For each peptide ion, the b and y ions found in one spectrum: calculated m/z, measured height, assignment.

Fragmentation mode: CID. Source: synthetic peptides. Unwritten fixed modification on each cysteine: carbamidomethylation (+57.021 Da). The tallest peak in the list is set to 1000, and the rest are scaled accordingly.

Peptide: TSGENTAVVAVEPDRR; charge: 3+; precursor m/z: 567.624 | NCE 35
166.114; 20 "y2 2+"
189.087; 60 "b2"
331.220; 20 "y2"
375.151; 20 "b4"
471.262; 20 "y8 2+"
520.796; 30 "y9 2+"
543.300; 10 "y4"
556.315; 110 "y10 2+"
606.838; 70 "y11 2+"
663.860; 310 "y12 2+"
728.381; 140 "y13 2+"
756.892; 1000 "y14 2+"
800.408; 170 "y15 2+"
1370.643; 10 "b14"

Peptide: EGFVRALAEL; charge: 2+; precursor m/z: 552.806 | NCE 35
261.145; 90 "y2"
330.677; 11 "b6 2+"
332.182; 292 "y3"
334.140; 67 "b3"
387.219; 56 "b7 2+"
422.737; 67 "b8 2+"
433.208; 34 "b4"
445.266; 56 "y4"
459.774; 34 "y8 2+"
487.259; 1000 "b9 2+"
488.285; 393 "y9 2+"
516.303; 146 "y5"
589.309; 45 "b5"
660.346; 34 "b6"
672.404; 124 "y6"
771.472; 90 "y7"
773.430; 315 "b7"
844.468; 281 "b8"
918.541; 22 "y8"
973.510; 180 "b9"
975.562; 22 "y9"

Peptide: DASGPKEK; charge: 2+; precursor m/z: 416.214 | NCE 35
147.113; 120 "y1"
187.071; 280 "b2"
251.155; 30 "y4 2+"
274.103; 90 "b3"
276.155; 50 "y2"
279.666; 20 "y5 2+"
323.182; 690 "y6 2+"
331.125; 50 "b4"
343.161; 70 "b7 2+"
358.701; 1000 "y7 2+"
404.250; 150 "y3"
428.178; 10 "b5"
501.303; 160 "y4"
556.273; 30 "b6"
558.325; 370 "y5"
645.357; 890 "y6"
685.315; 320 "b7"

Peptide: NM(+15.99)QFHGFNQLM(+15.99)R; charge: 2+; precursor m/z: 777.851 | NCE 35
390.144; 111 "b3"
509.748; 111 "y8 2+"
537.213; 222 "b4"
674.271; 556 "b5"
677.340; 333 "y5"
720.829; 222 "y11 2+"
731.293; 111 "b6"
824.408; 111 "y6"
878.361; 222 "b7"
881.430; 1000 "y7"
992.404; 111 "b8"
1018.489; 1000 "y8"
1165.557; 333 "y9"
1293.616; 111 "y10"

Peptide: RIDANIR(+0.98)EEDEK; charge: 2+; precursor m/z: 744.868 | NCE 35
270.192; 40 "b2"
276.155; 520 "y2"
385.219; 580 "b3"
391.182; 160 "y3"
456.257; 40 "b4"
485.259; 20 "b8 2+"
520.225; 310 "y4"
552.762; 10 "y9 2+"
570.299; 80 "b5"
607.294; 20 "b10 2+"
649.268; 1000 "y5"
671.815; 10 "b11 2+"
683.383; 370 "b6"
806.353; 50 "y6"
840.469; 180 "b7"
919.437; 20 "y7"
969.511; 230 "b8"
1033.480; 10 "y8"
1098.554; 160 "b9"
1104.517; 260 "y9"
1213.581; 900 "b10"
1219.544; 20 "y10"
1332.628; 10 "y11"
1342.623; 160 "b11"

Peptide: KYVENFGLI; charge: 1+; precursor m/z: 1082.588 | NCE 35
391.234; 30 "b3"
449.276; 20 "y4"
520.277; 80 "b4"
563.319; 10 "y5"
634.320; 40 "b5"
692.361; 20 "y6"
781.388; 240 "b6"
791.430; 30 "y7"
838.409; 100 "b7"
951.493; 1000 "b8"
954.493; 50 "y8"